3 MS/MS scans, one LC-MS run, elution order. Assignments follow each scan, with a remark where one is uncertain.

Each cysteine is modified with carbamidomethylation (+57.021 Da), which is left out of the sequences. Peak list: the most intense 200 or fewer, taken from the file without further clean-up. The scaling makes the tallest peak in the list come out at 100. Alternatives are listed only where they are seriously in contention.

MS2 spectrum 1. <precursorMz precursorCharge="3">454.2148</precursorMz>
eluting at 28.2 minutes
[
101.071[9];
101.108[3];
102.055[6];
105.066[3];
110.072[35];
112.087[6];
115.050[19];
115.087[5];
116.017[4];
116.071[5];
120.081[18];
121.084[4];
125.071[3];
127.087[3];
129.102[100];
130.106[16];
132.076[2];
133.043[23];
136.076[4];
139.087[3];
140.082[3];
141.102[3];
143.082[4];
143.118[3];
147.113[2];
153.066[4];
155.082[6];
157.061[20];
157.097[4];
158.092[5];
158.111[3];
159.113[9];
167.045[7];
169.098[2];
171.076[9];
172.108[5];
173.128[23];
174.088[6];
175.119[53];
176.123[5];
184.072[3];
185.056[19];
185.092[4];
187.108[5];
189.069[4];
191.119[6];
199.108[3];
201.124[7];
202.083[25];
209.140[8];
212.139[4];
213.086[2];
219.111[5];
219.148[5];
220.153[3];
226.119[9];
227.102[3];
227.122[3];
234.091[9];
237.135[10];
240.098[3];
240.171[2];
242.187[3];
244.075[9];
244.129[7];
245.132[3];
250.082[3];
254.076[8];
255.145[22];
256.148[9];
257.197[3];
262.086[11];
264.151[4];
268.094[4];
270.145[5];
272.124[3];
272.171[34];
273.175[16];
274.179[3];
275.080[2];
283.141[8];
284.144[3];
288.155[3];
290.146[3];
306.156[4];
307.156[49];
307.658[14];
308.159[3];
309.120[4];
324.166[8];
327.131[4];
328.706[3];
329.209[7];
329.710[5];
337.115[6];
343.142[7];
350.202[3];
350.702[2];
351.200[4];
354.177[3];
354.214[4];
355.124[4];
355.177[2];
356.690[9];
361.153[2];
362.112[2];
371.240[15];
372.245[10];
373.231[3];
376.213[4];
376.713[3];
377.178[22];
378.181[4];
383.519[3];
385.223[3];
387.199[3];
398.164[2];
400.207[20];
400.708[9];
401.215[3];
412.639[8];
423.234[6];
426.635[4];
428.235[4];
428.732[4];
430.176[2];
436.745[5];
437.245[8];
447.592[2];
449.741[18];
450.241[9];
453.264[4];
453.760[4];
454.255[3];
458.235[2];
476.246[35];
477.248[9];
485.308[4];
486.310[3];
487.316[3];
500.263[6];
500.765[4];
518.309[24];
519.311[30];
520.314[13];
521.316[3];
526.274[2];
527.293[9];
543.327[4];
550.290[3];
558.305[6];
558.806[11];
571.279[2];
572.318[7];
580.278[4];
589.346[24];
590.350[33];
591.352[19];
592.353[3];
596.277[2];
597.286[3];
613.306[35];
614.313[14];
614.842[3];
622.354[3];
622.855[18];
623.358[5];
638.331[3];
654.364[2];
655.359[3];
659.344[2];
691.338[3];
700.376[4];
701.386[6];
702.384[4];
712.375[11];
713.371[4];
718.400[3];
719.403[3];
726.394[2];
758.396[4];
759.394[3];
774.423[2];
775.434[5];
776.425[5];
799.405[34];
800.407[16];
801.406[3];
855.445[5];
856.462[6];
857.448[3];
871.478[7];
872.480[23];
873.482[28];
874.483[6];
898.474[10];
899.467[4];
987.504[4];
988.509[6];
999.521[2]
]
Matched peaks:
m/z 175.119: y1
m/z 290.146: y2
m/z 377.178: y3
m/z 476.246: y4
m/z 613.306: y5
m/z 307.156: y5++
m/z 712.375: y6
m/z 356.690: y6++
m/z 799.405: y7
m/z 400.207: y7++
m/z 898.474: y8
m/z 449.741: y8++
m/z 999.521: y9
m/z 500.263: y9++
m/z 580.278: y10++
m/z 202.083: b2
m/z 362.112: b3
m/z 158.092: y1-NH3
m/z 458.235: y4-H2O
m/z 596.277: y5-NH3
m/z 571.279: y10-H2O++
m/z 184.072: b2-H2O
m/z 185.056: b2-NH3
m/z 174.088: a2
m/z 270.145: int. TVS-H2O
m/z 288.155: int. TVS
m/z 306.156: int. SVH-H2O
m/z 324.166: int. SVH
m/z 343.142: int. CTV-H2O
m/z 361.153: int. CTV
m/z 423.234: int. VSVH
m/z 110.072: imm. H
m/z 112.087: imm. R-NH3
m/z 133.043: imm. C(cam)
m/z 176.123: y1 13C
m/z 307.658: y5++ 13C
m/z 308.159: y5++ 13C2
m/z 378.181: y3 13C
m/z 400.708: y7++ 13C
m/z 450.241: y8++ 13C
m/z 477.248: y4 13C
m/z 500.765: y9++ 13C
m/z 614.313: y5 13C
m/z 800.407: y7 13C
m/z 801.406: y7 13C2
Rank 1: SNCTVSVHVSDR
Certainty: 99%

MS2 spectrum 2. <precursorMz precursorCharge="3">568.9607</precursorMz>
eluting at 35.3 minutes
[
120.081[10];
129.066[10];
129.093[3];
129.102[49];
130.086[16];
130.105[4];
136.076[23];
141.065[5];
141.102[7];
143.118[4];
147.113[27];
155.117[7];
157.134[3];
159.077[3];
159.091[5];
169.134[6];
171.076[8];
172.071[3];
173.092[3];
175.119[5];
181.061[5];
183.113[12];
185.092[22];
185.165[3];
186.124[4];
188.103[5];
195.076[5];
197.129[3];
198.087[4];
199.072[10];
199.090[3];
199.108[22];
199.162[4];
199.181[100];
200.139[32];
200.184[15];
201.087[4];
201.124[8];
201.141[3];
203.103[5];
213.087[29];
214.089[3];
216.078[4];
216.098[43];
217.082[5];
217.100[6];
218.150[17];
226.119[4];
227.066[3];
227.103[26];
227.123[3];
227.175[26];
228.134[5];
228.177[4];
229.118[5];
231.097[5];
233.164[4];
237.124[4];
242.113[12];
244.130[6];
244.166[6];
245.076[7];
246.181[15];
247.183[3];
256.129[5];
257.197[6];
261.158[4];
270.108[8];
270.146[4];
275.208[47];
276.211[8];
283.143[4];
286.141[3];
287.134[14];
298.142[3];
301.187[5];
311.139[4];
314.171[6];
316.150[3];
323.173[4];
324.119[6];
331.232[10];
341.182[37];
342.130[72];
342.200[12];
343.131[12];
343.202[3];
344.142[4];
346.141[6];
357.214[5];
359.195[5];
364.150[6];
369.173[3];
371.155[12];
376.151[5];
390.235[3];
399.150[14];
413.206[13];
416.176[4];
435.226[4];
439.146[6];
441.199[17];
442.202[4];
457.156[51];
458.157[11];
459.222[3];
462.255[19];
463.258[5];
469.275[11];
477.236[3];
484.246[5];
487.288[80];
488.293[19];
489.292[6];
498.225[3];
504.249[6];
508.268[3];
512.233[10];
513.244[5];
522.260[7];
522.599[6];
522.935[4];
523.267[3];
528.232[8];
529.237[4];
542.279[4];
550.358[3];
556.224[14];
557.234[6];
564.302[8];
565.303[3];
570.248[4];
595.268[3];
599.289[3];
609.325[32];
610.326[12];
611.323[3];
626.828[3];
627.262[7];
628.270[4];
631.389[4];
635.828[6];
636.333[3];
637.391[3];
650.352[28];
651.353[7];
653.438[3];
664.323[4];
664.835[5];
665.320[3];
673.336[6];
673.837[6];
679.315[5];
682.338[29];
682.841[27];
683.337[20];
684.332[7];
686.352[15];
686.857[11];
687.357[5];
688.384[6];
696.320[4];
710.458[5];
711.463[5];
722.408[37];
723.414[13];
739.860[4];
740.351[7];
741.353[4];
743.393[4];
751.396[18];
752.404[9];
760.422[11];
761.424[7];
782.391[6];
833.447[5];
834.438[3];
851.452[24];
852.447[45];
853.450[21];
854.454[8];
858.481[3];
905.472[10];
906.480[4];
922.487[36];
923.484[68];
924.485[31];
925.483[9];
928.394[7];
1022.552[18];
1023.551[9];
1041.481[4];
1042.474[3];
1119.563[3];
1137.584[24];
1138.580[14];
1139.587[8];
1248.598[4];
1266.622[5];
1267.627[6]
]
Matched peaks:
m/z 147.113: y1
m/z 275.208: y2
m/z 390.235: y3
m/z 487.288: y4
m/z 650.352: y5
m/z 751.396: y6
m/z 852.447: y7
m/z 923.484: y8
m/z 1022.552: y9
m/z 1137.584: y10
m/z 1266.622: y11
m/z 682.338: y12++
m/z 739.860: y13++
m/z 227.175: b2
m/z 342.200: b3
m/z 782.391: b7
m/z 129.102: y1-H2O
m/z 130.086: y1-NH3
m/z 257.197: y2-H2O
m/z 469.275: y4-H2O
m/z 834.438: y7-H2O
m/z 905.472: y8-H2O
m/z 1119.563: y10-H2O
m/z 673.336: y12-H2O++
m/z 199.181: a2
m/z 286.141: int. DVA
m/z 324.119: int. DPE-H2O
m/z 341.182: int. PDK
m/z 342.130: int. DPE
m/z 376.151: int. YPD
m/z 441.199: int. PEDV
m/z 457.156: int. DPED
m/z 504.249: int. YPDK
m/z 512.233: int. PEDVA
m/z 136.076: imm. Y
m/z 130.105: y1-H2O 13C
m/z 200.184: a2 13C
m/z 228.177: b2 13C
m/z 276.211: y2 13C
m/z 343.131: int. DPE 13C
m/z 343.202: b3 13C
m/z 442.202: int. PEDV 13C
m/z 458.157: int. DPED 13C
m/z 488.293: y4 13C
m/z 489.292: y4 13C2
m/z 651.353: y5 13C
m/z 673.837: y12-H2O++ 13C
m/z 682.841: y12++ 13C
m/z 683.337: y12++ 13C2
m/z 752.404: y6 13C
m/z 853.450: y7 13C
m/z 854.454: y7 13C2
m/z 906.480: y8-H2O 13C
m/z 924.485: y8 13C
m/z 925.483: y8 13C2
m/z 1023.551: y9 13C
m/z 1138.580: y10 13C
m/z 1139.587: y10 13C2
m/z 1267.627: y11 13C
Rank 1: IIDPEDVATTYPDKK
Certainty: 50%
Lower-ranked matches: LLDPEDVATTYPDKK (confidence 50%)

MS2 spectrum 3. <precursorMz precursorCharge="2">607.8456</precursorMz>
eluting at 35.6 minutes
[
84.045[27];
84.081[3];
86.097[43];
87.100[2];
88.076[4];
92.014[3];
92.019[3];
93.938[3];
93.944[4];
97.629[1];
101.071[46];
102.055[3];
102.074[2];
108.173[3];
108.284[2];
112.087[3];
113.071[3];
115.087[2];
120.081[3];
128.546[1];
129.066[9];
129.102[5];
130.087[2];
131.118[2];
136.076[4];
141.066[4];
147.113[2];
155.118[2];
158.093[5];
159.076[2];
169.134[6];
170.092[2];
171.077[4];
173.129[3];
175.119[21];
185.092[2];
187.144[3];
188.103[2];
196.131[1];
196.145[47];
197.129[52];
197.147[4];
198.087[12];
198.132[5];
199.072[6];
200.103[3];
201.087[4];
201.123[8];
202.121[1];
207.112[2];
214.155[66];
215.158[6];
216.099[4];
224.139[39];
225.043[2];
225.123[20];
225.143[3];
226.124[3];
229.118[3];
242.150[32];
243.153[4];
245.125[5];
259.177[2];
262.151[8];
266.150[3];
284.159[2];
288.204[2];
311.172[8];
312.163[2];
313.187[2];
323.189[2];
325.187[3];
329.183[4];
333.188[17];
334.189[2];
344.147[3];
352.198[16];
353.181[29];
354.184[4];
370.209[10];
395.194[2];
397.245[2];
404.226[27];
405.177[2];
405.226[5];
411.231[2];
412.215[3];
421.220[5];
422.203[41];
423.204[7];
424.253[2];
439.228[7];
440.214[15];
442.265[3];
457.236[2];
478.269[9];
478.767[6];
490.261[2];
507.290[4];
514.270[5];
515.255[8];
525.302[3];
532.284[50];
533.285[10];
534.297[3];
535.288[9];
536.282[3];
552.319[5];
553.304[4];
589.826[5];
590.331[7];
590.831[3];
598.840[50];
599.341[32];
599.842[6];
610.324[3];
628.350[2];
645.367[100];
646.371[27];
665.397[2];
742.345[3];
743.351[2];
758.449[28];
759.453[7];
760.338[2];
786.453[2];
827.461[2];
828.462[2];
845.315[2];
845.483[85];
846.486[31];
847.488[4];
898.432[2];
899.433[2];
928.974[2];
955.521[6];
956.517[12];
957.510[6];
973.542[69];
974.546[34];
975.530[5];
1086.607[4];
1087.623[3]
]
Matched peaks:
m/z 175.119: y1
m/z 262.151: y2
m/z 333.188: y3
m/z 404.226: y4
m/z 532.284: y5
m/z 645.367: y6
m/z 323.189: y6++
m/z 758.449: y7
m/z 845.483: y8
m/z 973.542: y9
m/z 242.150: b2
m/z 370.209: b3
m/z 457.236: b4
m/z 158.093: y1-NH3
m/z 245.125: y2-NH3
m/z 514.270: y5-H2O
m/z 515.255: y5-NH3
m/z 828.462: y8-NH3
m/z 956.517: y9-NH3
m/z 478.269: y9-H2O++
m/z 224.139: b2-H2O
m/z 225.123: b2-NH3
m/z 352.198: b3-H2O
m/z 353.181: b3-NH3
m/z 439.228: b4-H2O
m/z 440.214: b4-NH3
m/z 552.319: b5-H2O
m/z 665.397: b6-H2O
m/z 101.071: a1
m/z 214.155: a2
m/z 598.840: prec-H2O++
m/z 141.066: int. AS-H2O
m/z 159.076: int. AS
m/z 173.129: int. SI-CO
m/z 188.103: int. QS-CO
m/z 198.087: int. QS-H2O
m/z 200.103: int. QA
m/z 201.123: int. SI
m/z 216.099: int. QS
m/z 311.172: int. LQS-H2O
m/z 313.187: int. IQA
m/z 329.183: int. LQS
m/z 442.265: int. LQSI
m/z 84.045: imm. Q-NH3
m/z 86.097: imm. L/I
m/z 112.087: imm. R-NH3
m/z 87.100: imm. L/I 13C
m/z 102.074: a1 13C
m/z 215.158: a2 13C
m/z 225.143: b2-H2O 13C
m/z 243.153: b2 13C
m/z 334.189: y3 13C
m/z 354.184: b3-NH3 13C
m/z 405.226: y4 13C
m/z 478.767: y9-H2O++ 13C
m/z 533.285: y5 13C
m/z 599.341: prec-H2O++ 13C
m/z 599.842: prec-H2O++ 13C2
m/z 646.371: y6 13C
m/z 759.453: y7 13C
m/z 846.486: y8 13C
m/z 847.488: y8 13C2
m/z 974.546: y9 13C
Rank 1: QLQSIIQAASR
Certainty: 99%

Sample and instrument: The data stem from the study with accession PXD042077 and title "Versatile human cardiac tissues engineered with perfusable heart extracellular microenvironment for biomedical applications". Organism(s): Sus scrofa domesticus. Porcine hearts decellularized and processed to ECM hydrogel; bottom-up proteomics digestion; LC-MS/MS on Q Exactive HF. The sample: material: decellularized heart extracellular matrix hydrogel. The digestion used trypsin. Spectra were acquired by HCD fragmentation; the instrument was Q Exactive HF.